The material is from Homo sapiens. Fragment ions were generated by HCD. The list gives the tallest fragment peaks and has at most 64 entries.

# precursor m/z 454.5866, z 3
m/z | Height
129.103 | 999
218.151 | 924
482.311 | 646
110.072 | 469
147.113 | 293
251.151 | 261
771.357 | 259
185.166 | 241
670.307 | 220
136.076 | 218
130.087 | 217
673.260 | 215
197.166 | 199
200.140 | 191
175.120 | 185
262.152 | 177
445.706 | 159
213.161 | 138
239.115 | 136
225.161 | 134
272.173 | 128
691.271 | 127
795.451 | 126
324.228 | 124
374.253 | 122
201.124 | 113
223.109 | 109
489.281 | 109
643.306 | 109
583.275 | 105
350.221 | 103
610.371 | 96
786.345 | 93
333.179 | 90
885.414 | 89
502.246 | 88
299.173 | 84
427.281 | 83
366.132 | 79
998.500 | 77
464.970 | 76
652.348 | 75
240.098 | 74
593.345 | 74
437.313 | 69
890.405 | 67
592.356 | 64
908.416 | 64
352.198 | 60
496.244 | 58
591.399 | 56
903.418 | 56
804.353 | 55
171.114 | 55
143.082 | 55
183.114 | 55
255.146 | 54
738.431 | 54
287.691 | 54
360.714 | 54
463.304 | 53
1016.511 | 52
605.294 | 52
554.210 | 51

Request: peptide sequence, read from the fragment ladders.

Precursor m/z = 454.5866, charge = 3+, neutral mass = 1360.738 Da.

y series, C-terminal residue first, counted from water plus a proton (19.018):
y1 147.113: +128.095 = K
y2 218.151: +71.038 = A
y3 333.179: +115.028 = D
y4 496.244: +163.065 = Y
y5 583.275: +87.031 = S
y6 670.307: +87.032 = S
y7 771.357: +101.050 = T
y8 908.416: +137.059 = H
Subtract the last y ion from the whole peptide (MH+): 453.33 = residues not identified by this step

Combined: <453.33>HTSSYDAK. These steps give only the mass of each gap.

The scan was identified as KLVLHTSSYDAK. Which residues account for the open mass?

453.33 = KLVL (calculated 453.332)
Total: 1360.735 Da calculated, 1360.738 Da from the precursor.

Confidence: 0.99
Matched peaks:
  110.072 imm(H)
  129.103 y1-H2O+
  130.087 y1-NH3+
  136.076 imm(Y)
  147.113 y1+
  200.140 y2-H2O+
  201.124 y2-NH3+
  218.151 y2+
  225.161 b2-NH3+
  287.691 b5-NH3++
  324.228 b3-NH3+
  333.179 y3+
  350.221 internal VLH
  352.198 internal LHT
  366.132 internal SYD
  437.313 b4-NH3+
  445.706 y8-H2O++
  463.304 internal LVLH
  496.244 y4+
  502.246 y9-H2O++
  583.275 y5+
  591.399 b5+
  670.307 y6+
  771.357 y7+
  890.405 y8-H2O+
  908.416 y8+